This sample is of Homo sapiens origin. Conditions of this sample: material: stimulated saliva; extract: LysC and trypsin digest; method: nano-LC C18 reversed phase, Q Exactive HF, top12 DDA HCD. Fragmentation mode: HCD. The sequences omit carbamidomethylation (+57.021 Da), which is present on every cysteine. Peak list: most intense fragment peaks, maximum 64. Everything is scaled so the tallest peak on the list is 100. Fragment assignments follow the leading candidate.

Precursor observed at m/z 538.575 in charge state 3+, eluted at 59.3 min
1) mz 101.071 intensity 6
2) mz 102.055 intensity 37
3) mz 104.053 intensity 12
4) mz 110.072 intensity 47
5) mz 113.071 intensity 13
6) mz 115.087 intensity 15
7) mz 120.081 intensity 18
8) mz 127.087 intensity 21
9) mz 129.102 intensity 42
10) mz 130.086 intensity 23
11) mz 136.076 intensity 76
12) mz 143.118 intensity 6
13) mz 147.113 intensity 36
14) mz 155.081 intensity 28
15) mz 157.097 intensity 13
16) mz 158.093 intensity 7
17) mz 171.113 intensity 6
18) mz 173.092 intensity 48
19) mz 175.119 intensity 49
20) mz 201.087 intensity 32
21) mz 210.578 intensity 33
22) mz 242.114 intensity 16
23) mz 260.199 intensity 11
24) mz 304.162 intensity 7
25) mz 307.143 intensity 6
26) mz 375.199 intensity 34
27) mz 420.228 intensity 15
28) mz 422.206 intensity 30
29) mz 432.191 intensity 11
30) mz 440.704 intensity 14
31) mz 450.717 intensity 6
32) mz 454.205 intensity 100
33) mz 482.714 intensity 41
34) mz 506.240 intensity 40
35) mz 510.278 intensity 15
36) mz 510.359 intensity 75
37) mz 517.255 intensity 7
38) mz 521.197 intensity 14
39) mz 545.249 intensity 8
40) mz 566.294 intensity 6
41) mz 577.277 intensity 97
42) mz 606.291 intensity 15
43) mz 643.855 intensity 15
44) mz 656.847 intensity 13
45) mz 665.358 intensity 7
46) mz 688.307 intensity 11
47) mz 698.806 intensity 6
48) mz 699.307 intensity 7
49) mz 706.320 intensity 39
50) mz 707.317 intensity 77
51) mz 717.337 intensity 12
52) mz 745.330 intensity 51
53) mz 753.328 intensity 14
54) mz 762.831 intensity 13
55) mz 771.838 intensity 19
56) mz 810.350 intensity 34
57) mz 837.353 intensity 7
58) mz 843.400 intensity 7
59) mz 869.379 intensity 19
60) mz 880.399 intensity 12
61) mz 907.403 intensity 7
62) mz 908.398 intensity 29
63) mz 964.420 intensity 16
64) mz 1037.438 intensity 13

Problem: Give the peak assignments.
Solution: y1 +R (175.12), y2 +E (304.16), y3 +A (375.20), y4 +M (506.24), y5 +A (577.28), y6 +E (706.32), y7 +Y (869.38), y11²⁺ (707.32), y12²⁺ +E (771.84), b2 +AE (201.09), b6 (745.33), b7 +Y (908.40), b8 +E (1037.44), y1-NH3 (158.09), y6-H2O (688.31), y11-NH3²⁺ (698.81), y12-H2O²⁺ (762.83), a2 (173.09), a6 (717.34), a7 (880.40), MREQ internal (545.25), Q immonium (101.07), E immonium (102.06), M immonium (104.05), Y immonium (136.08), y11-NH3²⁺+i (699.31)

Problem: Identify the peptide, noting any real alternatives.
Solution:
1. AEMREQYEAMAER [0.99]

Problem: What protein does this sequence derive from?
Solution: Keratin, type I cytoskeletal 13 (KRT13, P13646), residues 275 to 287.

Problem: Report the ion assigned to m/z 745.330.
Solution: m/z 745.330 corresponds to b6, i.e. the first 6 residues (AEMREQ), charge 1+.